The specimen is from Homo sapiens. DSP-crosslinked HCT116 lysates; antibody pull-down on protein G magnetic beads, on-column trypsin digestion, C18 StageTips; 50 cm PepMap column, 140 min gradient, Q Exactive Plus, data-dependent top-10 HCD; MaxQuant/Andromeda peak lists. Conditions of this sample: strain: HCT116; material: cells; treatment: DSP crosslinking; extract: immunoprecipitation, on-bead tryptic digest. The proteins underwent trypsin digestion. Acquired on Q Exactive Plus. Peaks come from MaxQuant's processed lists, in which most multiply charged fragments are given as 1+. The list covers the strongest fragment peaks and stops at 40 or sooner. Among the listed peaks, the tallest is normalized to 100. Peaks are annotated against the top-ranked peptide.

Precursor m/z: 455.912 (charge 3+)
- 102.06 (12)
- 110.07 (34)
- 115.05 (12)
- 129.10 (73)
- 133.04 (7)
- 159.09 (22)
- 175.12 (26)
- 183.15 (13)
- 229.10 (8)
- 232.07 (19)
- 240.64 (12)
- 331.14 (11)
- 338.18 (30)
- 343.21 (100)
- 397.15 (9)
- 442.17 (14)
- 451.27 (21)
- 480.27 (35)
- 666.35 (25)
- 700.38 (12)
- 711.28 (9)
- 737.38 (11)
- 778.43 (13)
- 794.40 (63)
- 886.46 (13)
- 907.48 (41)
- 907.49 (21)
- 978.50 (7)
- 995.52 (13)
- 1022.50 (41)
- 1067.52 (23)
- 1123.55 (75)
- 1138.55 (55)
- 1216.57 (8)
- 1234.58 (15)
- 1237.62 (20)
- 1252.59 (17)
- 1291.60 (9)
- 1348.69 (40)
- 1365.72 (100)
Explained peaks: 343.21 y3 | 1365.72 parent | 794.40 y7 | 1138.55 y10 | 480.27 y4 | 110.07 imm H | 175.12 y1 | 666.35 y5 | 1067.52 y9 | 159.09 imm W | 907.49 y8 | 1237.62 y11 | 232.07 internal-AC(+57.02) | 886.46 b8 | 240.64 y4++ | 700.38 b7 | 331.14 internal-VAC(+57.02) | 737.38 y6 | 133.04 imm C(cam)
Shortlist:
1) KVAC(+57.02)IGAWHPAR (0.99)
Explained intensity: 56%; Cleavages seen: 10 of 11; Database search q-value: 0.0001; Order not shown by the fragments: P10-A11